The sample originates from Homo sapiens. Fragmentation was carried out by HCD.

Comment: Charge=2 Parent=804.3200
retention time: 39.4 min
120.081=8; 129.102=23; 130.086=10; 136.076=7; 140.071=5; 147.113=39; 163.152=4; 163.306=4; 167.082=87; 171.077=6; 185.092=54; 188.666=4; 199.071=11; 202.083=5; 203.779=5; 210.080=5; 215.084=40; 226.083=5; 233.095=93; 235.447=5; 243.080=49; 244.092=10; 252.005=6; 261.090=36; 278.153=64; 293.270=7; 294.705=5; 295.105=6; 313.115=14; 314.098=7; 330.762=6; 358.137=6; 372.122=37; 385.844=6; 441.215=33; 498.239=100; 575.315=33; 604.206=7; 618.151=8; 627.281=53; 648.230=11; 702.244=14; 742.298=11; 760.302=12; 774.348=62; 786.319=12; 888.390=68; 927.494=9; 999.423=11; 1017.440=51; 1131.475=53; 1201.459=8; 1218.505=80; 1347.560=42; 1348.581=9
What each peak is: imm F 120.081, y1-H2O+ 129.102, y1-NH3+ 130.086, imm Y 136.076, y1+ 147.113, int. SN 202.083, int. NE-H2O 226.083, a2+ 233.095, b2-H2O+ 243.080, int. NE 244.092, b2+ 261.090, y2+ 278.153, int. NEN 358.137, b3-H2O+ 372.122, y3+ 441.215, y4+ 498.239, y5+ 627.281, b6-H2O+ 702.244, y6+ 774.348, y7+ 888.390, y8-H2O+ 999.423, y8+ 1017.440, y9+ 1131.475, y10+ 1218.505, y11+ 1347.560
Ranking:
1. EMESNENFEGYMK, probability 99%
Modifications: none
Formula: C67H98N16O26S2
Theoretical neutral mass: 1606.6280 Da
Intensity explained: 70%
Backbone bonds with an ion: 11 of 12
Source protein: Retinol-binding protein 2 (RBP2, P50120)
Residues: 10-22
Species: Homo sapiens
Residues whose order the peaks leave open: E1-M2